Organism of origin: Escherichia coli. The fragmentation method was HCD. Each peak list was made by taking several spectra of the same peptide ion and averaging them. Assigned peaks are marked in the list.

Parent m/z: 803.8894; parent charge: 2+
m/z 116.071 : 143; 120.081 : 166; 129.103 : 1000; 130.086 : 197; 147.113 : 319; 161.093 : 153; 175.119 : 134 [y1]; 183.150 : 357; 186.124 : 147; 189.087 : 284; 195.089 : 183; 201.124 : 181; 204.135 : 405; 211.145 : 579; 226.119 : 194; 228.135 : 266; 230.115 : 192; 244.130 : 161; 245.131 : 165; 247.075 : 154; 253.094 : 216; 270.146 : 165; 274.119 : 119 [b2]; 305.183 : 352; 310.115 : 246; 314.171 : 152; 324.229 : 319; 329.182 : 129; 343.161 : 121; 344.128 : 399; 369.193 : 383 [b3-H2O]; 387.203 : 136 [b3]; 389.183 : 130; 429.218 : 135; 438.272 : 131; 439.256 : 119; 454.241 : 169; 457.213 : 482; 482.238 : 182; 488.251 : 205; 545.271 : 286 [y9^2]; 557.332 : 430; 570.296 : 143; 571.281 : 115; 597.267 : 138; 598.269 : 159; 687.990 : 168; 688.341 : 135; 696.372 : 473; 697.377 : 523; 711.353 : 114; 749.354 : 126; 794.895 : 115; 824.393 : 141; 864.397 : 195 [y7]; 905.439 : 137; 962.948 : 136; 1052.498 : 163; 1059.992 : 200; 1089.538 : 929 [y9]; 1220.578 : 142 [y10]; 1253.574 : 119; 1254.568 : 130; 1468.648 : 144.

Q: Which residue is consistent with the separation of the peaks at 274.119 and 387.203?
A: The difference is 113.084, which corresponds to leucine or isoleucine (L/I), residue mass 113.084.

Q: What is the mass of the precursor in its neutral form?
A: Taking the proton mass 1.00728 off the m/z and then multiplying by 2 gives 1605.764 Da.

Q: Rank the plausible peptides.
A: WSLMPKDESMNIR (prob. 0.99)

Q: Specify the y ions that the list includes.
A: y1, y7, y9 and y10.